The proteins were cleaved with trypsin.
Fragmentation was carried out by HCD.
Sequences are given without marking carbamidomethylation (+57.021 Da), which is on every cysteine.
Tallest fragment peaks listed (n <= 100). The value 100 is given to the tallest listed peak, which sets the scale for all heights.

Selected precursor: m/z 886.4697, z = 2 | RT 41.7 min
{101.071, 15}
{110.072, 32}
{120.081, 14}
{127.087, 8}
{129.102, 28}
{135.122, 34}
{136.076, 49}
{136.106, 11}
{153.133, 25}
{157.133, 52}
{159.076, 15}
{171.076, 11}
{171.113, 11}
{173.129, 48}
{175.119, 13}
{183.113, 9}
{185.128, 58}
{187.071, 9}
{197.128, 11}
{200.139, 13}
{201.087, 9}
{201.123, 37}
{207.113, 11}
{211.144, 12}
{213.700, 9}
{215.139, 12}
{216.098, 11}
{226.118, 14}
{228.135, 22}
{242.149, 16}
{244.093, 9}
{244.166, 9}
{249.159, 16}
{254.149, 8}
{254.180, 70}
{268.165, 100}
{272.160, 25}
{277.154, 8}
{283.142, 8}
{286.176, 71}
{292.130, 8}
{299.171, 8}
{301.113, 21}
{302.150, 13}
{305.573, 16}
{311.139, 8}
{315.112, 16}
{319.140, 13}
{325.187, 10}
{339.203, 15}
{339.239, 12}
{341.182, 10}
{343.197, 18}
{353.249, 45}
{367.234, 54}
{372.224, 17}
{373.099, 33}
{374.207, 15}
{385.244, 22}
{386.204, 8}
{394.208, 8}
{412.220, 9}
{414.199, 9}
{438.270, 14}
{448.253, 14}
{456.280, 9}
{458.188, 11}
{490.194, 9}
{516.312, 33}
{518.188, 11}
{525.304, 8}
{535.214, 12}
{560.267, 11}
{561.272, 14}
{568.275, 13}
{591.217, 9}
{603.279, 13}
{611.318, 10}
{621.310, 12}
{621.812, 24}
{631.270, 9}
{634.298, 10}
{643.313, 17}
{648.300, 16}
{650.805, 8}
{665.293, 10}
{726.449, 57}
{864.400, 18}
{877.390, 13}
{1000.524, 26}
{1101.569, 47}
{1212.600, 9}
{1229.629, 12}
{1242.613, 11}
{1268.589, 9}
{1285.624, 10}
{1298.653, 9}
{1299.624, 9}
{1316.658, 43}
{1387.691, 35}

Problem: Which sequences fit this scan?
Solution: AITVASQTNCPLYVTK[Label:13C(6)]
Probability correct: 99%

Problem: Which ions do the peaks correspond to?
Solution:
153.133,y1
254.180,y2
353.249,y3
516.312,y4
726.449,y6
1000.524,y8
1101.569,y9
1229.629,y10
1316.658,y11
1387.691,y12
185.128,b2
286.176,b3
385.244,b4
456.280,b5
135.122,y1-18
136.106,y1-17
1212.600,y10-17
1298.653,y11-18
1299.624,y11-17
268.165,b3-18
367.234,b4-18
438.270,b5-18
525.304,b6-18
157.133,a2
159.076,int AS
171.113,int VA
173.129,int TV-28
183.113,int TV-18
197.128,int IT-18
201.123,int TV
211.144,int PL
215.139,int IT
216.098,int SQ
249.159,int LY-28
254.149,int TVA-18
272.160,int TVA
277.154,int LY
374.207,int PLY
386.204,int VASQ
101.071,immonium Q
136.076,immonium Y

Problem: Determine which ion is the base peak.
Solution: The peak at m/z 268.165 is b3-18: the first 3 residues (AIT), charge 1+ after loss of water.